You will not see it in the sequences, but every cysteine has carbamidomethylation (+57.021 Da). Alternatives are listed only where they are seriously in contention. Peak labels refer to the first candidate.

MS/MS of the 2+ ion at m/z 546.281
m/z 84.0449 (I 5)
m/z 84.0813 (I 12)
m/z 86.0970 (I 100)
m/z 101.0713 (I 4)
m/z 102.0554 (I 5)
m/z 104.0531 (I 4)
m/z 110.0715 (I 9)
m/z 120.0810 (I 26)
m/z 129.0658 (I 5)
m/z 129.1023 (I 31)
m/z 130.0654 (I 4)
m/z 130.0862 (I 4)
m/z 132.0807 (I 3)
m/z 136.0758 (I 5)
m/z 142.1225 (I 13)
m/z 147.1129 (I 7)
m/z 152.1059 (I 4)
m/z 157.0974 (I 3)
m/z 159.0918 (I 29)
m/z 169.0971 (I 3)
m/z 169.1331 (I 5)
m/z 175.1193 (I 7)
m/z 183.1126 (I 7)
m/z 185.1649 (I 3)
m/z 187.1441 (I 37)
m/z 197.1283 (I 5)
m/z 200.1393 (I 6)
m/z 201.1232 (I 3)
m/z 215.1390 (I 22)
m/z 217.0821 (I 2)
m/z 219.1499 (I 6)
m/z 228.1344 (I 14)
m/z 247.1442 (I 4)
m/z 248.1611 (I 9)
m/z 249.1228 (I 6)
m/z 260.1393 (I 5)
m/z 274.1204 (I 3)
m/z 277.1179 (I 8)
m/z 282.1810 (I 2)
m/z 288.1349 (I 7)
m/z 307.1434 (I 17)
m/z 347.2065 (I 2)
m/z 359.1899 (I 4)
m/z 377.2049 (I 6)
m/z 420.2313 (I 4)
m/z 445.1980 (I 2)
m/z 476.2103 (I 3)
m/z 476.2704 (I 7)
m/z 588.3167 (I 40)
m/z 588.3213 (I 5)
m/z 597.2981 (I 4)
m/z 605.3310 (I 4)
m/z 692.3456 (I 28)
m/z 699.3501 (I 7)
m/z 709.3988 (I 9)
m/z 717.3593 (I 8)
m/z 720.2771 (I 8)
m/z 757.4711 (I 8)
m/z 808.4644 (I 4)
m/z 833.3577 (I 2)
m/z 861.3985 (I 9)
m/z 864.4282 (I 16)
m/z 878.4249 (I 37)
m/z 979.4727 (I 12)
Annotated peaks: y1+ (147.11) | y2+ (307.14) | y3+ (420.23) | y5+ (588.32) | y6+ (717.36) | y7+ (864.43) | b2+ (129.07) | b3+ (228.13) | y1-H2O+ (129.10) | y1-NH3+ (130.09) | y6-H2O+ (699.35) | a2+ (101.07) | a3+ (200.14) | internal PAI (282.18) | imm. E-H2O (84.04) | imm. K-NH3 (84.08) | imm. L/I (86.10) | imm. E (102.06) | imm. F (120.08)
Ranked matches:
1) AGVFEPAICK | high, 99%
Mods: only the fixed ones
Molecular formula: C49H78N12O14S
Calculated monoisotopic mass: 1090.5481 Da
Matched intensity: 46%
Cleavages seen: 7 of 9
Protein match: T-complex protein 1 subunit alpha (NEMVEDRAFT_v1g109595, A7S924)
Species: Nematostella vectensis
Observed mass: 1090.547 Da

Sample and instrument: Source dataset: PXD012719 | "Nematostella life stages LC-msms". Sample organism: Nematostella vectensis. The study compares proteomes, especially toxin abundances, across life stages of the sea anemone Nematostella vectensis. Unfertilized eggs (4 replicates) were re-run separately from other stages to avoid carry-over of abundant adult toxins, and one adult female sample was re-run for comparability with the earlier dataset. The digest was prepared with trypsin. Which instrument? Q Exactive. Peaks come from MaxQuant's processed lists, in which most multiply charged fragments are given as 1+.